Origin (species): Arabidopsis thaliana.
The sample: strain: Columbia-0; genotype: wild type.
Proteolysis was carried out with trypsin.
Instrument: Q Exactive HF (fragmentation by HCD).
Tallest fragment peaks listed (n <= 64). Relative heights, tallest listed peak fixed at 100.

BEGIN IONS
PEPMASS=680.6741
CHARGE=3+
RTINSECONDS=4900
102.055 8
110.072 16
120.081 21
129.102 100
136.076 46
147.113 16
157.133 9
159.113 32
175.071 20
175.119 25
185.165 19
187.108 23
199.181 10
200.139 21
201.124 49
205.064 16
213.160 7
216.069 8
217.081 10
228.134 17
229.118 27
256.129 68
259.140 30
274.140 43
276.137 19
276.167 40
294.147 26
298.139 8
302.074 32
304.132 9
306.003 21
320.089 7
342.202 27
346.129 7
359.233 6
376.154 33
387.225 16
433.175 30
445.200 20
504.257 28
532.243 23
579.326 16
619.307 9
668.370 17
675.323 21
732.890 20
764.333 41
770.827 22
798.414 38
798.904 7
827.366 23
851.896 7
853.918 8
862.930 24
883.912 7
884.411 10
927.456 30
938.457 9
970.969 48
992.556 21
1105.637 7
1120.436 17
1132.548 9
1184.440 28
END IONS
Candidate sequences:
1. VSEEMETELGDKIGYAIR	90%
Formula: C87H142N22O32S
Theoretical neutral mass: 2038.9881 Da
Mass error: +6.0 ppm
Explained intensity: 26%
Bond coverage: 10 of 17
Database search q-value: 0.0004
Neutral mass: 2039.000 Da
Order not shown by the fragments: T7-E8, G10-I13, G14-I17
Peaks accounted for: 970.969 -> y17²⁺ | 136.076 -> imm(Y) | 798.414 -> y14²⁺ | 159.113 -> a2 | 927.456 -> y16²⁺ | 175.119 -> y1 | 862.930 -> y15²⁺ | 187.108 -> b2 | 992.556 -> y9 | 732.890 -> y13²⁺ | 668.370 -> y12²⁺ | 579.326 -> y5 | 853.918 -> y15-H2O²⁺ | 102.055 -> imm(E) | 298.139 -> b3-H2O | 1105.637 -> y10